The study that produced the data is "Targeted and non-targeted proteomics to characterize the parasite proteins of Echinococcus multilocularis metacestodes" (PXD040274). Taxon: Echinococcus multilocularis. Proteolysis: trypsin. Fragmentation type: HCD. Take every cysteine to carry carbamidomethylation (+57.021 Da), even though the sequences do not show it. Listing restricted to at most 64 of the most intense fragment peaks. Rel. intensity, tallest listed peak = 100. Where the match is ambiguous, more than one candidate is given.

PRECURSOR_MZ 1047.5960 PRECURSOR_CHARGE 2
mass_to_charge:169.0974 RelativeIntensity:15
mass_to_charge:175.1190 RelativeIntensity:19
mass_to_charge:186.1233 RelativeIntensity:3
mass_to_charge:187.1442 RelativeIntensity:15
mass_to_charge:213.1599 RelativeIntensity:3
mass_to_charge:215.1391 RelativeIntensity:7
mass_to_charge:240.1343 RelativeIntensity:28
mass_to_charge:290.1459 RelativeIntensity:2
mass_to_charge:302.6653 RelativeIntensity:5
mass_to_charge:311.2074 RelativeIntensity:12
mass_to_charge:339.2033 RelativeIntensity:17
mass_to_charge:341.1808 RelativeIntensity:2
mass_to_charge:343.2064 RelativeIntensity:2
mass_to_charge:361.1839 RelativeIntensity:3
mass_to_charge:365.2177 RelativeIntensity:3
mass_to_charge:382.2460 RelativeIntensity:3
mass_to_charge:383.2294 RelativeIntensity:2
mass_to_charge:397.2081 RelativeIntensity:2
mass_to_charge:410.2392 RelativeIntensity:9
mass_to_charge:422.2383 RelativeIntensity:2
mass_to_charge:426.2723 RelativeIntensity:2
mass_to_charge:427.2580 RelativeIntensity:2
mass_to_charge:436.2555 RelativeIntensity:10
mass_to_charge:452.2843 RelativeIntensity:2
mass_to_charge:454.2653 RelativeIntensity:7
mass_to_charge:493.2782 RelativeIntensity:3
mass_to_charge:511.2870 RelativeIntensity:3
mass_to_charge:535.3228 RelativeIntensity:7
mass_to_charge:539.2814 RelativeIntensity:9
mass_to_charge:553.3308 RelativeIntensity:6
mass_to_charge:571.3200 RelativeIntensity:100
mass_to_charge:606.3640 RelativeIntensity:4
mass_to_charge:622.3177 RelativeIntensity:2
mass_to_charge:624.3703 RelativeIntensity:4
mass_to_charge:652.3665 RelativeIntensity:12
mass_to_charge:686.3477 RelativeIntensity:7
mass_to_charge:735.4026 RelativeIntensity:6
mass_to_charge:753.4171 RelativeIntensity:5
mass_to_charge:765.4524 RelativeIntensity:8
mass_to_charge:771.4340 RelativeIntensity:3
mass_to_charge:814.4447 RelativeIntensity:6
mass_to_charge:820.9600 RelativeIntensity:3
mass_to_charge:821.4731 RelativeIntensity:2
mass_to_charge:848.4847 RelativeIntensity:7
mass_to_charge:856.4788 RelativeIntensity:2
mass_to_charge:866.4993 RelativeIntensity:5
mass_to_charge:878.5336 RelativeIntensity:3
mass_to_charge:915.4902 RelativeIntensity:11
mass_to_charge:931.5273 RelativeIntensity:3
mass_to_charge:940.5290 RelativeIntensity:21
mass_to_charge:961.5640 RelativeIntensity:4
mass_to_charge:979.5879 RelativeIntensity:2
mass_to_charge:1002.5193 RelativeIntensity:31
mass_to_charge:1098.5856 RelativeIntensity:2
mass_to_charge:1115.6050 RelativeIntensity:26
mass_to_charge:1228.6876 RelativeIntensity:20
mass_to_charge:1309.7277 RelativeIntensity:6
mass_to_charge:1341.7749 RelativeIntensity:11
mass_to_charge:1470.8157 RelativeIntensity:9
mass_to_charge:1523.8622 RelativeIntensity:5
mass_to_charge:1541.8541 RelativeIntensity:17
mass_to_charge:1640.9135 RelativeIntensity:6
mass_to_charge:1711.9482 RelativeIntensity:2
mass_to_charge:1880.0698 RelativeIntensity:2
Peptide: TLPAAVAELLLSTKDPLADR
Confidence: 0.99
Alternative assignments: none
Elemental formula: C93H160N24O30; Theoretical neutral mass: 2093.1732 Da; Precursor error: +2.0 ppm; Cleavages seen: 16 of 19; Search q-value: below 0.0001; Precursor neutral mass: 2093.177 Da; Stretches of unproven order: T1-L2, P3-A4, P16-L17
Explained peaks: y5 571.3200 | y9 1002.5193 | PAA internal 240.1343 | y10 1115.6050 | y18^2 940.5290 | y11 1228.6876 | y1 175.1190 | PAAV internal 339.2033 | y14 1541.8541 | a2 187.1442 | PA internal 169.0974 | y12 1341.7749 | y8 915.4902 | b5-H2O 436.2555 | PAAVAE internal 539.2814 | y13 1470.8157 | PAAVA internal 410.2392 | b5 454.2653 | b6-H2O 535.3228 | b2 215.1391 | b9-H2O 848.4847 | y6 686.3477 | b8-H2O 735.4026 | y15 1640.9135 | y7 814.4447 | b6 553.3308 | b15 1523.8622 | b8 753.4171 | b9 866.4993 | b7-H2O 606.3640 | b10-H2O 961.5640 | b7 624.3703 | b4-H2O 365.2177 | y3 361.1839 | y14^2 771.4340 | y15^2 820.9600 | y18-H2O^2 931.5273 | b4 383.2294 | a5 426.2723 | y16 1711.9482 | AELL internal 427.2580 | y2 290.1459 | y10-NH3 1098.5856 | KDP internal 341.1808 | y16^2 856.4788 | b10 979.5879 | y18 1880.0698 | DPLA internal 397.2081